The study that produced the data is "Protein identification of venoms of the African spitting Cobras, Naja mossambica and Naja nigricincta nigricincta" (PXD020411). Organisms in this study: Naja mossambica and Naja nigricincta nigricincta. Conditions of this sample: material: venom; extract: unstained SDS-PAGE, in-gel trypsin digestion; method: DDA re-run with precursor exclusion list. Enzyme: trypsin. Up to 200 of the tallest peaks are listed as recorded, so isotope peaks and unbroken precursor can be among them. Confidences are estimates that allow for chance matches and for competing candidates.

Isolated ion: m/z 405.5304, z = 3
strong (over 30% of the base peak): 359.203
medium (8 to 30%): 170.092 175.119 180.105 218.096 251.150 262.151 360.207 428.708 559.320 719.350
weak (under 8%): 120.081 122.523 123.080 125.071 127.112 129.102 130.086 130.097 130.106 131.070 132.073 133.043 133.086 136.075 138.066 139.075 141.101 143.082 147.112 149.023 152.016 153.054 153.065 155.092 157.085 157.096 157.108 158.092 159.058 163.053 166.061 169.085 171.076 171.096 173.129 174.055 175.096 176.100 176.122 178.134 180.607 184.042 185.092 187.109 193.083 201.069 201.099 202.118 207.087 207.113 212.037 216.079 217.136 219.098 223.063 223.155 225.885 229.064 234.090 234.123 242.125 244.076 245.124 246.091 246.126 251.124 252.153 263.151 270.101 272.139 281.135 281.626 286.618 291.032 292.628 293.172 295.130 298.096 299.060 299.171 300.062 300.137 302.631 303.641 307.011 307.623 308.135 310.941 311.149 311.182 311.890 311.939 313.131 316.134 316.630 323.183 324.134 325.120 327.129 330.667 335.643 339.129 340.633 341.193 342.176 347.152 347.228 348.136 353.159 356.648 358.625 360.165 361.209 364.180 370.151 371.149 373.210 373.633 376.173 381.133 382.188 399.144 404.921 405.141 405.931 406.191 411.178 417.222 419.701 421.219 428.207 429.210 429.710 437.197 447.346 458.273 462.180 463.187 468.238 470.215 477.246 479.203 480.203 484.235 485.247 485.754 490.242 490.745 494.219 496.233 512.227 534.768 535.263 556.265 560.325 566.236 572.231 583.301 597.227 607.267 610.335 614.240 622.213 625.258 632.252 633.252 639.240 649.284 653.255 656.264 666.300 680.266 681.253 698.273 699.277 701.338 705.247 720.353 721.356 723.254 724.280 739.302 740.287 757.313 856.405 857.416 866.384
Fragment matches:
y3	359.203
y6	719.350
y1	175.119
y7 2+	428.708
y3 iso1	360.207
int IH	251.150
y3 2+	180.105
a2	218.096
y5	559.320
y2	262.151
y3-NH3	342.176
y3-H2O	341.193
y7 2+ iso1	429.210
y6 iso1	720.353
y4	458.273
int HC(+57.02)	298.096
y8 2+	485.247
y2-NH3	245.124
y7	856.405
b2	246.091
int IHC(+57.02)	411.178
b6-NH3	740.287
y1-NH3	158.092
int IH-CO	223.155
b6	757.313
y3 2+ iso1	180.607
b4	496.233
y7 2+ iso2	429.710
y5 iso1	560.325
int HC(+57.02)T	399.144
b6-H2O	739.302
y6 iso2	721.356
b4-NH3	479.203
int PS	185.092
int MIH	382.188
y7-H2O 2+	419.701
int HC(+57.02)T-H2O	381.133
imm(C(cam))	133.043
int IH iso1	252.153
y1 iso1	176.122
b9-NH3 2+	512.227
b2-NH3	229.064
y3 iso2	361.209
y6-H2O	701.338
b5-NH3	639.240
a4	468.238
b4-NH3 iso1	480.203
b5	656.264
b6-H2O 2+	370.151
int HC(+57.02)-CO	270.101
y1-H2O	157.108
a2 iso1	219.098
int PS-CO	157.096
y2 iso1	263.151
y2-NH3 iso1	246.126
Matches:
#1 NMIHC(+57.02)TVPSR (prob. 99%)
Chemical formula: C49H83N17O15S2; Theoretical neutral mass: 1213.5696 Da; Precursor error: -0.2 ppm; Share of listed intensity explained: 63%; Bonds covered: 8 of 9; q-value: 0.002; Order not shown by the fragments: N1-M2